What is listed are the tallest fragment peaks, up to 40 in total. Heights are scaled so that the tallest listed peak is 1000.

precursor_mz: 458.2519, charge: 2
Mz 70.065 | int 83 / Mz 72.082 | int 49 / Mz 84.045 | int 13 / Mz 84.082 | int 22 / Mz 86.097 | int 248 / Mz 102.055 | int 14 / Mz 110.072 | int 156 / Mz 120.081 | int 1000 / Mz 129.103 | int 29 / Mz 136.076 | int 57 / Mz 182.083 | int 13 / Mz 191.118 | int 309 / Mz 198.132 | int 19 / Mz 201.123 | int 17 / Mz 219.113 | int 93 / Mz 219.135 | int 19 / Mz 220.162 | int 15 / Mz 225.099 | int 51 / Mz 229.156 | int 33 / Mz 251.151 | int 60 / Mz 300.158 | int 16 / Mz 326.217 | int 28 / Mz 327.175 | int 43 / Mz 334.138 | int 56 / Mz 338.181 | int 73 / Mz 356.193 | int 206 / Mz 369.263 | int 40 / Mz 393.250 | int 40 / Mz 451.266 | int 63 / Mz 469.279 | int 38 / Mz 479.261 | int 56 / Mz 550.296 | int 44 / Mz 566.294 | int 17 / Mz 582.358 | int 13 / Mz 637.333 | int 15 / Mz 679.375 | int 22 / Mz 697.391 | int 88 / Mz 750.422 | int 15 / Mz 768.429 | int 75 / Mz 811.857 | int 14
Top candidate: FADIIHSL
Est. probability: 0.99
Modifications: none
Precursor error: +3.4 ppm
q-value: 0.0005
Taxon: Homo sapiens
Precursor neutral mass: 914.489 Da
Residues the ladder does not order: S7-L8
Interpreted peaks: 120.081 F immonium | 191.118 a2+ | 86.097 L/I immonium | 356.193 y3+ | 110.072 H immonium | 219.113 b2+ | 697.391 y6+ | 768.429 y7+ | 338.181 y3-H2O+ | 451.266 y4-H2O+ | 251.151 int(IH) | 334.138 b3+ | 479.261 int(DIIH) | 225.099 int(HS) | 469.279 y4+ | 679.375 y6-H2O+ | 219.135 y2+ | 201.123 y2-H2O+ | 300.158 int(ADI) | 750.422 y7-H2O+ | 582.358 y5+

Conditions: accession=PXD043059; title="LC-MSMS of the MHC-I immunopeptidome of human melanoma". This one is from Homo sapiens. Sample details: extract: MHC class I immunoprecipitated peptides. No protease was used to prepare these peptides. Measurements were performed with orbitrap as the instrument.